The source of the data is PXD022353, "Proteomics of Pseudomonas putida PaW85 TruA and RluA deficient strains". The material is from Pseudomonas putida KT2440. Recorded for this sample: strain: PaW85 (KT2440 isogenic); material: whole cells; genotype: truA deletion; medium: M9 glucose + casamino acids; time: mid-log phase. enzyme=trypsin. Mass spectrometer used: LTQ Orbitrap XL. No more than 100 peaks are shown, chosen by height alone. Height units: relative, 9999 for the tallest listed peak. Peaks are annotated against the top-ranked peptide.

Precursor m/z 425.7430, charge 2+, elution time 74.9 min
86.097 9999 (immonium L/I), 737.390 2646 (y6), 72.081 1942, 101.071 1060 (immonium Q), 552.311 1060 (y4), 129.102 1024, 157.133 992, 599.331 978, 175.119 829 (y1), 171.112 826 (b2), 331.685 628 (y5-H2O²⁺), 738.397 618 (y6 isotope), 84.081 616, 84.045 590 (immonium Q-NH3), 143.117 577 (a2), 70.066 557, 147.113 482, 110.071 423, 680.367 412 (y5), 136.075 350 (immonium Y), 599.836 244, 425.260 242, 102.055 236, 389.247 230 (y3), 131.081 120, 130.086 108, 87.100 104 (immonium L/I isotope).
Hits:
  IGQYTLR (99%)
Formula: C38H63N11O11
Error: +0.7 ppm
Share of listed intensity explained: 71%
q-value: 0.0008